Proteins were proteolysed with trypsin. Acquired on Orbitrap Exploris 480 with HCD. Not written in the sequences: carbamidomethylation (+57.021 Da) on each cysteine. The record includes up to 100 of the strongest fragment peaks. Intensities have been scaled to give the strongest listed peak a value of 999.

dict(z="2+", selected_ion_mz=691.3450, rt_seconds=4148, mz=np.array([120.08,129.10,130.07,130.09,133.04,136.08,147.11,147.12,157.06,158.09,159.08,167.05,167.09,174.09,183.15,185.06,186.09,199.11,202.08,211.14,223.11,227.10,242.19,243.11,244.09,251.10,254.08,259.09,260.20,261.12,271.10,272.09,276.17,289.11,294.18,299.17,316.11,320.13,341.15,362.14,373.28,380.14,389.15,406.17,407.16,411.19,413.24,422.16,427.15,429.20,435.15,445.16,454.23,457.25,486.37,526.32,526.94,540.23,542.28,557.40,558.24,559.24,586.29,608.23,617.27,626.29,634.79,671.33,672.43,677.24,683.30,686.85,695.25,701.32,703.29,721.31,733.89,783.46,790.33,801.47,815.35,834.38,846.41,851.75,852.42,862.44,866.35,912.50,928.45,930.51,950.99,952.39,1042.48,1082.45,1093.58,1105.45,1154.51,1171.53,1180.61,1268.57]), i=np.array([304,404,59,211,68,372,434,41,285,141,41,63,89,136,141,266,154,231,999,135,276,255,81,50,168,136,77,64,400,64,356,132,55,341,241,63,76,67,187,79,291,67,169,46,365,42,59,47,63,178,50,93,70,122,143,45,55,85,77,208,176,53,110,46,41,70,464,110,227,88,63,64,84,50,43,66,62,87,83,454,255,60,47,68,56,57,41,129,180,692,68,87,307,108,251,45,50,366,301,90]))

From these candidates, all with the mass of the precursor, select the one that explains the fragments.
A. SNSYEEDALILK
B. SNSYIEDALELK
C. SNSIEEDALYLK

A
Per candidate, the matched b and y ions number 12 for A, 7 for B and 6 for C.

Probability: 0.99
Peak annotations:
129.10	y1-H2O
130.09	y1-NH3
136.08	immonium Y
147.11	y1
174.09	a2
185.06	b2-NH3
202.08	b2
223.11	int. SY-CO
242.19	y2-H2O
251.10	int. SY
259.09	int. EE
260.20	y2
261.12	a3
271.10	b3-H2O
272.09	b3-NH3
289.11	b3
316.11	int. EDA
362.14	int. SYE-H2O
373.28	y3
380.14	int. SYE
413.24	int. DALI
422.16	int. YEE
429.20	int. EDAL
435.15	b4-NH3
445.16	int. EEDA
457.25	y8-NH3 2+
486.37	y4
557.40	y5
672.43	y6
783.46	y7-H2O
801.47	y7
912.50	y8-H2O
930.51	y8
1093.58	y9
1180.61	y10